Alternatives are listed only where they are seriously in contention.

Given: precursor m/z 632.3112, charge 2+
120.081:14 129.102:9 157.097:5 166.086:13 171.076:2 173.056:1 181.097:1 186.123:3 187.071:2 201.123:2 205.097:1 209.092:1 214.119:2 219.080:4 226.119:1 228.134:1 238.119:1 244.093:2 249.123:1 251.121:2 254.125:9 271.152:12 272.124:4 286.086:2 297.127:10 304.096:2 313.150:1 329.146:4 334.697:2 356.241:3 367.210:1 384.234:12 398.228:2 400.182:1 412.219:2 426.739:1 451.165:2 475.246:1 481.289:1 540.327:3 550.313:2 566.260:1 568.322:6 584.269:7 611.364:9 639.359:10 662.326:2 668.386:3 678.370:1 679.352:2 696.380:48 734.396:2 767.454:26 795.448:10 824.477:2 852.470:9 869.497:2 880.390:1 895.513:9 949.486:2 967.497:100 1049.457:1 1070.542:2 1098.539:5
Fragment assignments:
mz,ion
166.086,y1
297.127,y2
880.390,y9
271.152,b2
384.234,b3
481.289,b4
568.322,b5
639.359,b6
696.380,b7
795.448,b8
398.228,b8^2
852.470,b9
426.739,b9^2
967.497,b10
1098.539,b11
451.165,y4-H2O
254.125,b2-NH3
367.210,b3-NH3
550.313,b5-H2O
678.370,b7-H2O
679.352,b7-NH3
949.486,b10-H2O
475.246,b10-H2O^2
356.241,a3
540.327,a5
611.364,a6
668.386,a7
767.454,a8
824.477,a9
1070.542,a11
129.102,int(GV-CO)
157.097,int(GV)
173.056,int(GD)
214.119,int(GVG)
228.134,int(AGV)
272.124,int(VGD)
304.096,int(GDM)
313.150,int(PSAG)
329.146,int(GVGD)
412.219,int(PSAGV)
120.081,imm(F)
Likeliest peptide: NRLPSAGVGDMF
Confidence in the match: almost certain
Mods: none; Precursor mass error: +0.1 ppm; Matched intensity: 87%; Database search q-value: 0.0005; Source protein: Large ribosomal subunit protein uL14 (rpl-23, P48158); Protein positions: 50-61; Protein's organism: Caenorhabditis elegans; Neutral mass: 1262.608 Da; Residues whose order the peaks leave open: N1-R2

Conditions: Material from Caenorhabditis elegans was analysed. Sample conditions: strain: syp-4::ha(ie29); gfp::cosa-1(meIs8); genotype: HA-tagged SYP-4, GFP-tagged COSA-1; material: meiotic nuclei from germline; time: young adult (48 hours after L1); medium: peptone-enriched nematode growth medium with E. coli OP50; treatment: bait: anti-HA antibody (SYP-4::HA); extract: anti-HA immunoprecipitation, in-gel digestion. Protein digestion was performed with chymotrypsin.